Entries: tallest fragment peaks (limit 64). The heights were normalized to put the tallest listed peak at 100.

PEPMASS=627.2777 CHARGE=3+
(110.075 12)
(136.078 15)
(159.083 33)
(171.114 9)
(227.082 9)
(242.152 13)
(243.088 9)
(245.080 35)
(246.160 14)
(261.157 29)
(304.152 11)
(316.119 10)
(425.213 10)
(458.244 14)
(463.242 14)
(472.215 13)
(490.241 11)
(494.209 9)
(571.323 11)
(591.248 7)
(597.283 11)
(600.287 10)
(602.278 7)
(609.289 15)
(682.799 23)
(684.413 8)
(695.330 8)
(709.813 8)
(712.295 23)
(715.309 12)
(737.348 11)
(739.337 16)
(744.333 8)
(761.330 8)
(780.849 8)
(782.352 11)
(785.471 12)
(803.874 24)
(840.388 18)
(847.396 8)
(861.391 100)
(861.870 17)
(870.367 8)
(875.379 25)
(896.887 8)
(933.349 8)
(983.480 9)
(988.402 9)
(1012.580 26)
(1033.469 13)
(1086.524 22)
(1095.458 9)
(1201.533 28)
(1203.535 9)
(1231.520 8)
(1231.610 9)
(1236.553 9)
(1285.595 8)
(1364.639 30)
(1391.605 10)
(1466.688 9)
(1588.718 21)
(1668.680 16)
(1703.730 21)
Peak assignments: [(304.152, "y3+"), (490.241, "y4+"), (983.480, "y8+"), (1086.524, "y9+"), (1201.533, "y10+"), (1364.639, "y11+"), (682.799, "y11++"), (739.337, "y12++"), (803.874, "y13++"), (861.391, "y14++"), (896.887, "y15++"), (159.083, "b2+"), (472.215, "y4-H2O+"), (609.289, "y5-H2O+"), (1588.718, "y13-H2O+"), (1703.730, "y14-H2O+"), (1236.553, "b11-NH3+"), (316.119, "int. ADE"), (136.078, "imm Y")]
Rank 1: SADEIYDCKVEHWGLD
Match probability: 99%
Precursor error: +1.0 ppm | Cleavages seen: 10 of 15 | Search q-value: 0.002 | Organism: Homo sapiens | Stretches of unproven order: K9-H12, G14-D16

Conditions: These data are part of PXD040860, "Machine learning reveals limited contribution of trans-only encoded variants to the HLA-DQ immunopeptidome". Species: Homo sapiens. HLA-DQ affinity purification with SPVL3 antibody from cell pellets, acid elution, offline C18 RP-HPLC fractionation at pH 2 (2-min fractions), with iRT peptides added; nanoLC C18 gradient, TripleTOF 5600, positive mode IDA with CID. Sample conditions: run type: fraction series; strain: IHW09093; material: HLA-homozygous B lymphoblastoid cells; medium: RPMI with 15% fetal bovine serum and sodium pyruvate; extract: HLA-DQ-bound peptides (SPVL3 antibody affinity eluate); fraction: RP-HPLC fraction 22. Protease: none. Data acquired on TripleTOF 5600.